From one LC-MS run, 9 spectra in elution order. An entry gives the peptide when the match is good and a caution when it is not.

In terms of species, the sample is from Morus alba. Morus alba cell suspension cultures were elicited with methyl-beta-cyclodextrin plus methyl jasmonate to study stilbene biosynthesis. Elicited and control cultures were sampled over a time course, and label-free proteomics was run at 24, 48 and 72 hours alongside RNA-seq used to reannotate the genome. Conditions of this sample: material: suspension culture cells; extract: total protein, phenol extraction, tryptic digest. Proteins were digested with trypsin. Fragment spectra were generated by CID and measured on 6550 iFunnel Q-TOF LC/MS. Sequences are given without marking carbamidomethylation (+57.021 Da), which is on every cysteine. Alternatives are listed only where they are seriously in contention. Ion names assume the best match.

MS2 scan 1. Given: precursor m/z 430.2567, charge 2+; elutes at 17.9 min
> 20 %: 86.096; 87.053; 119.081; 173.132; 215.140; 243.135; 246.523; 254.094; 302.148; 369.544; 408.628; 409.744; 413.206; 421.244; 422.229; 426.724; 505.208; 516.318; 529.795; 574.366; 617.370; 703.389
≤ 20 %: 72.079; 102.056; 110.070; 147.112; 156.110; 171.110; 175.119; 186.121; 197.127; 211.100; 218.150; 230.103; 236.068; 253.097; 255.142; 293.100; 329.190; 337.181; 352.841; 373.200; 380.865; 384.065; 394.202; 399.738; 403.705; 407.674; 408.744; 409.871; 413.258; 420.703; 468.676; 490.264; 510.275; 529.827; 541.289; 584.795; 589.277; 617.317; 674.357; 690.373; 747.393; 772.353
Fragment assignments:
  175.119 y1
  516.318 y4
  617.370 y5
  243.135 b2
  329.190 y2-NH3
  215.140 a2
  421.244 p-H2O++
  72.079 imm. V
  86.096 imm. L/I
  102.056 imm. E
What it could be:
1. LETAVK(carb)R | 0.80

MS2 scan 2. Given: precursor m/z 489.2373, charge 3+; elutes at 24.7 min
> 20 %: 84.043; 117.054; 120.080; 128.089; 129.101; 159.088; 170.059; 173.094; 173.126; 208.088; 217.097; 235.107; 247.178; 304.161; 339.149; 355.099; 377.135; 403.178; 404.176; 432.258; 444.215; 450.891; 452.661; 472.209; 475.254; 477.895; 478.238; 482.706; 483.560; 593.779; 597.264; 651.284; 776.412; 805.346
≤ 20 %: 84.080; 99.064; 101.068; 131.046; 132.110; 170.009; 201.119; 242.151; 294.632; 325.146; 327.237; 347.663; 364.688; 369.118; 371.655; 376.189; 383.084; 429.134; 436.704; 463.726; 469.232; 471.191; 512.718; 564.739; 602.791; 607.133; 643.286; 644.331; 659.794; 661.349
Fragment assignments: no assignments
What it could be: no peptide assigned

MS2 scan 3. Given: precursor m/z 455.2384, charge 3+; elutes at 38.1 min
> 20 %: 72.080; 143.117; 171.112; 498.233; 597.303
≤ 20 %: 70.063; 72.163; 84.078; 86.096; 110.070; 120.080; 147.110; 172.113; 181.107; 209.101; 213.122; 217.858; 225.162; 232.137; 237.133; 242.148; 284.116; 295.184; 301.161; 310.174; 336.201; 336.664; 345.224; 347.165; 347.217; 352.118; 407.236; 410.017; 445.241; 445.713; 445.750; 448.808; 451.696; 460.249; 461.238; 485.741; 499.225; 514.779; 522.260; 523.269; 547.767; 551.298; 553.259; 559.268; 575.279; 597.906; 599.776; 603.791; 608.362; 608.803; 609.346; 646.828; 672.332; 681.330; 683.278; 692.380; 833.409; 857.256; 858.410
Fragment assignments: no assignments
What it could be: unassigned

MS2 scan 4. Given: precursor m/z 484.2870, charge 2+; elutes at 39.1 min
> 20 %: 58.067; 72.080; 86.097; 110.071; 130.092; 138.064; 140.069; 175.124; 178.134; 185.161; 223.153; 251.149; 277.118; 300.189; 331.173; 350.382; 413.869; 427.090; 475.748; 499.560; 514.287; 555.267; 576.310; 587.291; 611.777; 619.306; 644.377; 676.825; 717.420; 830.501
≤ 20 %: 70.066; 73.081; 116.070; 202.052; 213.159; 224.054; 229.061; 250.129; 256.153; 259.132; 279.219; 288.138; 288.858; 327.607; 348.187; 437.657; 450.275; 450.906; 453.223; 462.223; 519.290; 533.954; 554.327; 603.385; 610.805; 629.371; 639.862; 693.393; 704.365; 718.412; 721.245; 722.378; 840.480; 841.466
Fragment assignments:
  603.385 y5
  717.420 y6
  830.501 y7
  251.149 b2
  223.153 a2
  86.097 imm. L/I
  110.071 imm. H
What it could be:
1. HLNITLTR | 0.30

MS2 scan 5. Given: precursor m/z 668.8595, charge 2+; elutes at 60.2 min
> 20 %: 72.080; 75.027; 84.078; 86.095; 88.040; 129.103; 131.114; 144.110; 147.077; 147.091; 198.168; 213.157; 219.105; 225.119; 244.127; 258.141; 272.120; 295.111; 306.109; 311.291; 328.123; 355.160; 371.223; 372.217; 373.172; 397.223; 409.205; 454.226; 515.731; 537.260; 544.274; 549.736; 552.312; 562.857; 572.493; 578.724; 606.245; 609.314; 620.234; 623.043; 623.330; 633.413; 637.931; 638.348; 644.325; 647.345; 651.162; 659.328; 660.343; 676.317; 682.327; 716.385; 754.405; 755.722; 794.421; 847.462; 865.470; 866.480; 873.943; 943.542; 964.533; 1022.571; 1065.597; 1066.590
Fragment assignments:
  623.330 y5
  794.421 y6
  865.470 y7
  964.533 y8
  1065.597 y9
  272.120 b3
  373.172 b4
  129.103 y1-H2O
  847.462 y7-H2O
  355.160 b4-H2O
  454.226 b5-H2O
  88.040 a1
  244.127 a3
  660.343 p-NH3++
  258.141 internal GVT
  371.223 internal VTVA
  372.217 internal K(carb)SI
  72.080 imm. V
  86.095 imm. L/I
What it could be:
1. DGVTVAK(carb)SIEFK | 0.40

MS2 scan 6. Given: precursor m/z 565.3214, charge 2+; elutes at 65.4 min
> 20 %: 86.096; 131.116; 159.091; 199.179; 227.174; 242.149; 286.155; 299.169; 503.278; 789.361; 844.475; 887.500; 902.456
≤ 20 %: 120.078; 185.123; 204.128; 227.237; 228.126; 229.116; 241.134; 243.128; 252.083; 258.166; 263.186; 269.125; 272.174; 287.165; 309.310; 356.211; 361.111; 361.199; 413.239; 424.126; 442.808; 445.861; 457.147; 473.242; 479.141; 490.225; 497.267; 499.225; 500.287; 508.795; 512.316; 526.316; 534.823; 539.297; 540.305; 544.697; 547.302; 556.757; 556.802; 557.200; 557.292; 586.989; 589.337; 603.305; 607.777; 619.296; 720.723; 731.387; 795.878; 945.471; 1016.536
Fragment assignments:
  272.174 y2
  589.337 y5
  887.500 y9
  1016.536 y10
  243.128 b2
  413.239 b4
  556.802 p-NH3++
  86.096 imm. L/I
  120.078 imm. F
What it could be:
1. IQ(deam)GIGAGFIPR | 0.55
2. IQGIGAGFIPR isolated at M+1 | 0.10
3. LLLDAIEGER isolated at M+1 | 0.05

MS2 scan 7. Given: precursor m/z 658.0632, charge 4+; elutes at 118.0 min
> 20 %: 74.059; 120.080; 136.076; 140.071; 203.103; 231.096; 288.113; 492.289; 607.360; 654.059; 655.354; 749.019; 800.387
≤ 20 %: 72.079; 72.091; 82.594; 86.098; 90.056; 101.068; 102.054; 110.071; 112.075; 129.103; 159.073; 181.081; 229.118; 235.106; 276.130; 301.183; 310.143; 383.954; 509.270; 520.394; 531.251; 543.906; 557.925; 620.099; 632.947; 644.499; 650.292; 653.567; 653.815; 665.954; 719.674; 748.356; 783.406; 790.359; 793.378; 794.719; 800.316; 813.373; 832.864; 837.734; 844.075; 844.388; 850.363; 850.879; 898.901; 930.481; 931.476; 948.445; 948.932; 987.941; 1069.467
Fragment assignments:
  492.289 y4
  655.354 y5
  783.406 y6
  930.481 y7
  898.901 y16++
  948.445 y17++
  231.096 b2
  288.113 b3
  74.059 a1
  203.103 a2
  653.567 p-H2O++++
  653.815 p-NH3++++
  276.130 internal GAF
  72.079 imm. V
  86.098 imm. L/I
  102.054 imm. E
  120.080 imm. F
  136.076 imm. Y
What it could be:
1. TEGVSFLVGDLEASQGAFQYFGLR with a calcium ion in place of two protons (+37.947 Da); the site is not settled | 0.40

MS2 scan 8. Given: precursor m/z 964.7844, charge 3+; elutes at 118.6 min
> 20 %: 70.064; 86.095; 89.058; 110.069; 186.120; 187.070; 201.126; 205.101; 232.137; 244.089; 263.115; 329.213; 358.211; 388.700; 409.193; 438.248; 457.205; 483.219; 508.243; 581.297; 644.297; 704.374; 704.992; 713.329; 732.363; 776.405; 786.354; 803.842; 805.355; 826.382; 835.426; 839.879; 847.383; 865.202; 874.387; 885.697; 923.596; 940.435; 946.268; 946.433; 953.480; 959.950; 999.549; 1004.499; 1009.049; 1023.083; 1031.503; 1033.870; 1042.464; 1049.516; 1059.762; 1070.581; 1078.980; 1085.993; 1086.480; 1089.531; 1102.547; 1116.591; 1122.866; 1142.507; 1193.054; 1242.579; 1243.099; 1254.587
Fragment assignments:
  232.137 y2
  732.363 y7
  847.383 y8
  1031.503 y10
  1102.547 y11
  826.382 y16++
  1042.464 y20++
  1085.993 y21++
  1193.054 y23++
  1242.579 y24++
  205.101 b2
  409.193 b4
  704.374 b7-H2O
  86.095 imm. L/I
What it could be:
1. GFGFVTLSSESEVEDAIAALDGQSLDGR + a sodium ion in place of a proton (+21.982 Da) (site open) | 0.40

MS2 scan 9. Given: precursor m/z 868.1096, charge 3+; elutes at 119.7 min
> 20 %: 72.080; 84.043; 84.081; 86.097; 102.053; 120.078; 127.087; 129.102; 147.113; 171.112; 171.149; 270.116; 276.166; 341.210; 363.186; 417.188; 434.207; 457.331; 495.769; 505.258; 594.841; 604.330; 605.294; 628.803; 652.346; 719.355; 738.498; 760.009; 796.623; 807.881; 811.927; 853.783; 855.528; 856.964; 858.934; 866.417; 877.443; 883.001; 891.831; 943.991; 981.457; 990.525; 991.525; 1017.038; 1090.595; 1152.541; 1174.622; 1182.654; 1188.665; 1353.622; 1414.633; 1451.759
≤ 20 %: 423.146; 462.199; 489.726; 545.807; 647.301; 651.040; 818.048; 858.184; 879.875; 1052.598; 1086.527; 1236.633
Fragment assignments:
  147.113 y1
  363.186 y3
  505.258 y5
  604.330 y6
  719.355 y7
  866.417 y8
  981.457 y9
  1152.541 y10
  1414.633 y12
  877.443 b7
  990.525 b8
  495.769 b8++
  1188.665 b10
  594.841 b10++
  652.346 b11++
  129.102 y1-H2O
  72.080 imm. V
  84.081 imm. K-NH3
  86.097 imm. L/I
  120.078 imm. F
  991.525 b8 isotope
What it could be:
1. LFKPFDELVVDFK(carb)DFDVAASEK | 0.90
Mods: carbamylation on K13
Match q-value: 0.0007